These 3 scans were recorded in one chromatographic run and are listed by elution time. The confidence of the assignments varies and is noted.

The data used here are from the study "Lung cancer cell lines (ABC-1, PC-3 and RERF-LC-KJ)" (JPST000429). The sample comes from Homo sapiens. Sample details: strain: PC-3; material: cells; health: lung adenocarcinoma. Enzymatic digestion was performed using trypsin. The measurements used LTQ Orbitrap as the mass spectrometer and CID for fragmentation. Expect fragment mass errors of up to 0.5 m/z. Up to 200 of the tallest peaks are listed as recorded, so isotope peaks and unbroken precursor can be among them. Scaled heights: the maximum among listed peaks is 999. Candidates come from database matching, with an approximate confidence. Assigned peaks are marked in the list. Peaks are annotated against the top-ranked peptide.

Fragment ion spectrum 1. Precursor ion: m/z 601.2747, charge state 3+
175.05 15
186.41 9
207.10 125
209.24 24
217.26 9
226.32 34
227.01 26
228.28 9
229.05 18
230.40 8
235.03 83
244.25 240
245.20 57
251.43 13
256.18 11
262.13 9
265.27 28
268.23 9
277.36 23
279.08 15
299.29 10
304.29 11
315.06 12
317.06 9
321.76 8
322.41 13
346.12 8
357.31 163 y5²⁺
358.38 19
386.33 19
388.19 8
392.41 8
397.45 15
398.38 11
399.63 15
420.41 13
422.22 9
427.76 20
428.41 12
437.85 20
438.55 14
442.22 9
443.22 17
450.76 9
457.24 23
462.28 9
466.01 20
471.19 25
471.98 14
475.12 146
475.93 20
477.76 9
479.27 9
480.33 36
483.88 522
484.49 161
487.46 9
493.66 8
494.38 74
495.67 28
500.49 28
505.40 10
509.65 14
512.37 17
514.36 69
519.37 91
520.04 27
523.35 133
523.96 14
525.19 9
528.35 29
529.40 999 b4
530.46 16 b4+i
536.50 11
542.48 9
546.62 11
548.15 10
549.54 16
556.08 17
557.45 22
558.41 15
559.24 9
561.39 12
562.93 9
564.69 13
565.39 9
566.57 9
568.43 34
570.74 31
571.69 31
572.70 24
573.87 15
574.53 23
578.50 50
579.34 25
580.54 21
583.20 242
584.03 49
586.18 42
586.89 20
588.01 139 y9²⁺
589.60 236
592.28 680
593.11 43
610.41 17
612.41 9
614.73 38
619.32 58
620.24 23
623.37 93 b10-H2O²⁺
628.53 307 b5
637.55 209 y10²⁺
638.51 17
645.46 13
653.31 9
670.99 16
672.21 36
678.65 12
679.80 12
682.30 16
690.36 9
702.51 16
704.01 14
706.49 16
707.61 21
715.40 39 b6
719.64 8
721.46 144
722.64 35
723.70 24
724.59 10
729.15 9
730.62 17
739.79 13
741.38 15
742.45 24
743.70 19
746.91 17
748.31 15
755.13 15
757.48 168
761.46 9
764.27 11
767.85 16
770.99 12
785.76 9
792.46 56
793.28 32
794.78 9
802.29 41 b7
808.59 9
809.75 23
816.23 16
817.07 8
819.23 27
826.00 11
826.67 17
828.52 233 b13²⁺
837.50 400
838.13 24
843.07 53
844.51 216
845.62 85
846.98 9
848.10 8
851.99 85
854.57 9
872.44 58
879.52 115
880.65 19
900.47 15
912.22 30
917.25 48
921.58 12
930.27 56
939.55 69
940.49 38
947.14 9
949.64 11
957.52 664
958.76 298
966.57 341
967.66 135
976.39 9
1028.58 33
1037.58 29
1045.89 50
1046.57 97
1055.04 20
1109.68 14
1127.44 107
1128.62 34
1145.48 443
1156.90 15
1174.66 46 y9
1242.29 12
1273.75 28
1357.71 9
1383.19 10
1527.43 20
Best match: TWLQVSSLC[+71.0371]C[+71.0371]M[+15.9949]AC[+71.0371]K (moderate)

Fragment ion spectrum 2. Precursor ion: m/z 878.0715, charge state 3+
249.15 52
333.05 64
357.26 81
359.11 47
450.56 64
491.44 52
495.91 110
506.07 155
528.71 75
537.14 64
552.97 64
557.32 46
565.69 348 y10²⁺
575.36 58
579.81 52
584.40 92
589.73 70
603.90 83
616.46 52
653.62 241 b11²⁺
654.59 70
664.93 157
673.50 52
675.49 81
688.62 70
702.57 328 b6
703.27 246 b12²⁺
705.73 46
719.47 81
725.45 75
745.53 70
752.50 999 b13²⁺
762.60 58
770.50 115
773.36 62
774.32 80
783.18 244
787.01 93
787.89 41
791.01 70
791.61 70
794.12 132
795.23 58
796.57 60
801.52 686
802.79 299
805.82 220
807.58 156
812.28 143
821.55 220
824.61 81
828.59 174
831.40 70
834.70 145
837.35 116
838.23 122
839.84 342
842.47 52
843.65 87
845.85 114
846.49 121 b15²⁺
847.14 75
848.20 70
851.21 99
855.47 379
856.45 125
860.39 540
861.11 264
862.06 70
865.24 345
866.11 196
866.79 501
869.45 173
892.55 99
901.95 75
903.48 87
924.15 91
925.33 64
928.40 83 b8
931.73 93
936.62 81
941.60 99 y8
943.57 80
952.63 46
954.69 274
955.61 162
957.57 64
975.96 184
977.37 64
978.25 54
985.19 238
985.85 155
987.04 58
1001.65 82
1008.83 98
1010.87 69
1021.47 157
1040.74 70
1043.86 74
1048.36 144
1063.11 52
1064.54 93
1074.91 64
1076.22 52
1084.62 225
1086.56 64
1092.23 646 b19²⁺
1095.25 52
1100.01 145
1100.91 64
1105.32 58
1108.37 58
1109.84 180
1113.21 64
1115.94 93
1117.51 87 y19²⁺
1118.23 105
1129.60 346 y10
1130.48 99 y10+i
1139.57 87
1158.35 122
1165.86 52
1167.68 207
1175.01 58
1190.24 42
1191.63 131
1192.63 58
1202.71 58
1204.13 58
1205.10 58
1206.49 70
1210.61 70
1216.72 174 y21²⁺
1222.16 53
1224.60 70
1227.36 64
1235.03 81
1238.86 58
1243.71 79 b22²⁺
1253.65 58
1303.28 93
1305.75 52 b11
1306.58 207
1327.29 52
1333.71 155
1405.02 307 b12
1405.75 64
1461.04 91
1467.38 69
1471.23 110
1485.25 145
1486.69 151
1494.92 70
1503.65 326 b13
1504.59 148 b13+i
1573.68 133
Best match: VTVVC[+71.0371]EPEDYVVVSTEM[+15.9949]QSSESK (high)
Protein match: Bifunctional purine biosynthesis protein ATIC (ATIC, P31939)
Protein positions: 142-164

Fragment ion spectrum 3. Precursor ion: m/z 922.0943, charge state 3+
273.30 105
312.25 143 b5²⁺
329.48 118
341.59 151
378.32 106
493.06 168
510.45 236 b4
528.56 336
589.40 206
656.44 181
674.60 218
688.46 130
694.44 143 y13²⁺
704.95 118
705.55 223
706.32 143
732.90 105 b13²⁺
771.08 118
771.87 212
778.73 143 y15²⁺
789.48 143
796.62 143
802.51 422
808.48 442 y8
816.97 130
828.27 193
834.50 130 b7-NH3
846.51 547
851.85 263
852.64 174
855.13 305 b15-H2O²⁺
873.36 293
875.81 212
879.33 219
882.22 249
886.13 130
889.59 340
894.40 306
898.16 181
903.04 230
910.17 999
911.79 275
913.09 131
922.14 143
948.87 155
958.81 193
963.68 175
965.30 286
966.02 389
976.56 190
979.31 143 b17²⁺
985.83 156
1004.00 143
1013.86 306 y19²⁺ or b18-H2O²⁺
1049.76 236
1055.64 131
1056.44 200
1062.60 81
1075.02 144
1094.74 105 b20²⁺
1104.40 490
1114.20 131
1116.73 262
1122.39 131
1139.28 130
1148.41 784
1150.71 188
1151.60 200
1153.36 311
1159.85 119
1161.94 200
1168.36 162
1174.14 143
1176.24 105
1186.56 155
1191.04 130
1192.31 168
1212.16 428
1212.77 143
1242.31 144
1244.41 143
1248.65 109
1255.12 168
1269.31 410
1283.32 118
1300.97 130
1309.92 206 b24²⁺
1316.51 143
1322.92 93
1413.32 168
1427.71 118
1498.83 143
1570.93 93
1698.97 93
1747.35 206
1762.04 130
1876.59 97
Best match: RSHELDIDENPASDFDDSGSLLGFK (very high)
Calculated mass: 2763.2624 Da
Precursor mass error: -0.5 ppm
Protein match: Trimethylguanosine synthase (TGS1, Q96RS0)
Protein positions: 426-450
Order taken from the database: R1-E4, D6-N10, P11-A12, D14-D17, S18-S20, L21-F24